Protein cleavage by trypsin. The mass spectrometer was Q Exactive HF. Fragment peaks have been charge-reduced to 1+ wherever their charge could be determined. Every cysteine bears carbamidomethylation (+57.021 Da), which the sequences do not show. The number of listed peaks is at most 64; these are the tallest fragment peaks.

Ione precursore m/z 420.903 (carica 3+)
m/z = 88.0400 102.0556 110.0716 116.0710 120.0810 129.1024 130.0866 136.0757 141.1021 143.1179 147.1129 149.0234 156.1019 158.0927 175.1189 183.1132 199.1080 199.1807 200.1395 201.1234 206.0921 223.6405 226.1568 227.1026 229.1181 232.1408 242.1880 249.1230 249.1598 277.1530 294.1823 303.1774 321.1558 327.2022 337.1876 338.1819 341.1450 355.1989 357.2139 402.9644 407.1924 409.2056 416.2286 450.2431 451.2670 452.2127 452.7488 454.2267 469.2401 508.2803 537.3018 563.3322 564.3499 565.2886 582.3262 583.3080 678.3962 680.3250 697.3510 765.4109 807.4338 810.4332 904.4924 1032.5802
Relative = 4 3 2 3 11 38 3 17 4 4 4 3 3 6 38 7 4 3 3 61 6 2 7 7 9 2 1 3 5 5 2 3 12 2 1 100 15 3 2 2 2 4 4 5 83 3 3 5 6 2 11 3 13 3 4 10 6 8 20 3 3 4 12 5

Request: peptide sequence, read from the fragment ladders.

The precursor ion (m/z 420.903, charge 3+) has a neutral mass of 1259.687 Da.

y-ion series, C-terminus onward, starting at 19.018 (water plus a proton):
y1 175.1189: +156.1011 = R
y2 338.1819: +163.0630 = Y
y3 451.2670: +113.0851 = L/I
y4 564.3499: +113.0829 = L/I
y5 678.3962: +114.0463 = N
y6 807.4338: +129.0376 = E
y7 904.4924: +97.0586 = P
y8 1032.5802: +128.0878 = K
Step from the last y ion to MH+: 228.11 = possibly D + L/I, or E + V

Starting from a proton (1.007), the b series reads from the N-terminus:
b2 229.1181: +228.1108 = possibly D + L/I, or E + V, or M + P
b3 357.2139: +128.0958 = K
b5 583.3080: +226.0941 = possibly E + P
b6 697.3510: +114.0430 = N
b7 810.4332: +113.0822 = L/I
From the final b ion to the whole peptide (MH+ minus water): 432.25 = a gap, left open

Putting the steps together: <gap 228.1108>KPENLLYR. This is not a full sequence. L is written for L/I.

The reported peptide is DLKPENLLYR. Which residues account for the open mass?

228.1108 = DL (calculated 228.111)
The whole peptide comes to 1259.687 Da, against 1259.687 measured.

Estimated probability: 0.99
Identified fragments: 338.18 -> y2 | 451.27 -> y3 | 201.12 -> a2 | 175.12 -> y1 | 697.35 -> b6 | 136.08 -> imm Y | 341.15 -> internal PEN | 564.35 -> y4 | 321.16 -> y2-NH3 | 904.49 -> y7 | 583.31 -> b5 | 229.12 -> b2 | 680.33 -> b6-NH3 | 227.10 -> internal PE | 226.16 -> internal KP | 678.40 -> y5 | 158.09 -> y1-NH3 | 469.24 -> internal KPEN | 249.16 -> internal LY-CO | 454.23 -> internal PENL | 1032.58 -> y8 | 277.15 -> internal LY | 199.11 -> internal PE-CO | 810.43 -> b7 | 88.04 -> a1 | 807.43 -> y6 | 452.75 -> y7 2+ | 355.20 -> internal KPE | 102.06 -> imm E | 508.28 -> y8-NH3 2+ | 357.21 -> b3 | 337.19 -> internal KPE-H2O | 242.19 -> internal LK